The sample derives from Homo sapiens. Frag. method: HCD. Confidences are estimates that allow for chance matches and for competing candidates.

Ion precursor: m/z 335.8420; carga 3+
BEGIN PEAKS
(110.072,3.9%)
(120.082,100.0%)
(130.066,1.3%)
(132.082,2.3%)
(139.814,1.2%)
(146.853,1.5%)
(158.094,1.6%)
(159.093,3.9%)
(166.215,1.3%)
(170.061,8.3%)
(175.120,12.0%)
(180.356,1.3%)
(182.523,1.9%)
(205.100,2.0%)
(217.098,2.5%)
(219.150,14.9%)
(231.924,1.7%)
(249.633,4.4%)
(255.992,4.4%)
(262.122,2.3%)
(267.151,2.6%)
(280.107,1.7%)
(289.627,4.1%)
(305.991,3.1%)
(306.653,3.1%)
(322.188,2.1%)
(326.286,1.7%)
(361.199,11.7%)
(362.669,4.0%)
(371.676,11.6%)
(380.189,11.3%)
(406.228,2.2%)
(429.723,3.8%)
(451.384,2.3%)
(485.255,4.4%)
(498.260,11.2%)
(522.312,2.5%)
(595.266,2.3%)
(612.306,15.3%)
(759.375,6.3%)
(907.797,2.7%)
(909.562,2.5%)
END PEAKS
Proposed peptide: FVFNHWR (confidence 0.99)
Mods: none; Theoretical neutral mass: 1004.4981 Da; Share of listed intensity explained: 76%; Bonds covered: 6 of 6; Taxon: Homo sapiens
Labelled peaks: imm(F) 120.082, y4 612.306, a2 219.150, y1 175.120, y2 361.199, y5-NH3++ 371.676, y5++ 380.189, y3 498.260, y5 759.375, y3++ 249.633, imm(W) 159.093, imm(H) 110.072, y6++ 429.723, y4++ 306.653, internal FN 262.122, y1-NH3 158.094